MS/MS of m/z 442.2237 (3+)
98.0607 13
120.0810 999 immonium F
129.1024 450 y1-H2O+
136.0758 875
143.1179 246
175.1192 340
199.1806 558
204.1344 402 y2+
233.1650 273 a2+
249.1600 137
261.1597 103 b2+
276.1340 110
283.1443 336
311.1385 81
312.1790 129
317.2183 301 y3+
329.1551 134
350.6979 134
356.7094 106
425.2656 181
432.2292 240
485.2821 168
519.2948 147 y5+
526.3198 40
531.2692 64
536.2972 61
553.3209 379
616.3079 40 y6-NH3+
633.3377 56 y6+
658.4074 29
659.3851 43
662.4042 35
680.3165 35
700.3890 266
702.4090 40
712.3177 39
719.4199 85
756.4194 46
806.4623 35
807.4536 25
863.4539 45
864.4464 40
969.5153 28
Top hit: LFQSDTNAMLGK
Certainty: good
Alternatives: nothing close
Chemical formula: C57H93N15O19S; Intensity explained: 35%; Backbone bonds with an ion: 5 of 11; Protein match: YEATS domain-containing protein 4 (Yeats4, Q9CR11); Organism: Mus musculus; Observed mass: 1323.649 Da

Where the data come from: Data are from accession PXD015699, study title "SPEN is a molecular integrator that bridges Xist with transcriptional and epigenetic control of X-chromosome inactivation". The sample originates from Mus musculus. The sample: material: nuclear extract; extract: GFP-trap immunoprecipitate. The enzyme used for digestion was trypsin. The instrument was Q Exactive HF-X, and the fragmentation method was HCD.